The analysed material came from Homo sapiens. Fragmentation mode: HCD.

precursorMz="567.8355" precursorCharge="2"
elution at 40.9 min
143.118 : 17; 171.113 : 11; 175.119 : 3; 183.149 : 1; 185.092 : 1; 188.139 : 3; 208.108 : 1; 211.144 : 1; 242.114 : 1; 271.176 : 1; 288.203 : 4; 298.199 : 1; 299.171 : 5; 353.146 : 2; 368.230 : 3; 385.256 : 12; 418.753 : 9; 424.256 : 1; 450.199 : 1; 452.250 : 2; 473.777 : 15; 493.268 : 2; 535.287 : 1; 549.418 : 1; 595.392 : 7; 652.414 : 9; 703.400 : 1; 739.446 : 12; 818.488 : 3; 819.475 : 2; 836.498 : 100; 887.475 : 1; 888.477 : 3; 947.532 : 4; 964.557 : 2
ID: GLQPSGPLPLR (0.99)
Modified residues: none | Theoretical neutral mass: 1133.6557 Da | Precursor error: +0.7 ppm | Explained intensity: 93% | Backbone bonds with an ion: 8 of 10 | Organism: Homo sapiens
Fragment assignments:
143.12	a2
171.11	b2
175.12	y1
183.15	internal PL-CO
185.09	internal PS
211.14	internal PL
242.11	internal PSG
271.18	a3
288.20	y2
298.20	y5++
299.17	b3
368.23	y3-NH3
385.26	y3
418.75	y8++
452.25	internal PSGPL
473.78	y9-H2O++
595.39	y5
652.41	y6
739.45	y7
818.49	y8-H2O
819.48	y8-NH3
836.50	y8
947.53	y9-NH3
964.56	y9